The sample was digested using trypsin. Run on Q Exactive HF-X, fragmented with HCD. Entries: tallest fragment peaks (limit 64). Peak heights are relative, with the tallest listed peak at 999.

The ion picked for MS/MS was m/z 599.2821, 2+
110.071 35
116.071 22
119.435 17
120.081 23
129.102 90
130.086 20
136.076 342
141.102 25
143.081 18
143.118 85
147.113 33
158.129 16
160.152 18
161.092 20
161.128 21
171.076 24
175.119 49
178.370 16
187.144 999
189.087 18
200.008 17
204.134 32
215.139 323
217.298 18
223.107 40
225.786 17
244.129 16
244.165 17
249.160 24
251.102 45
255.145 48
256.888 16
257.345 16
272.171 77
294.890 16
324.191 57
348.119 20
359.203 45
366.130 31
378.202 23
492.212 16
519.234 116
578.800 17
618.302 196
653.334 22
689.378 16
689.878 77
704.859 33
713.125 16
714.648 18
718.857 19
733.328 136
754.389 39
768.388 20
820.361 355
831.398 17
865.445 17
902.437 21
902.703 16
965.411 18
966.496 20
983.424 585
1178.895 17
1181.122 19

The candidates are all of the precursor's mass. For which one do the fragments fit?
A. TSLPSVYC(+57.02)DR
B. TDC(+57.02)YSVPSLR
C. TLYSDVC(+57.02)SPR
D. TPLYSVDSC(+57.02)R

Choice C (TLYSDVC(+57.02)SPR). Match counts for b and y ions: 2 for A, 1 for B, 11 for C and 1 for D.

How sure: confident
Identified fragments: 136.08 -> imm(Y), 175.12 -> y1, 187.14 -> a2, 215.14 -> b2, 223.11 -> int. YS-CO, 251.10 -> int. YS, 255.15 -> y2-NH3, 272.17 -> y2, 348.12 -> int. YSD-H2O, 359.20 -> y3, 366.13 -> int. YSD, 378.20 -> b3, 492.21 -> y8++, 519.23 -> y4, 618.30 -> y5, 733.33 -> y6, 820.36 -> y7, 965.41 -> y8-H2O, 983.42 -> y8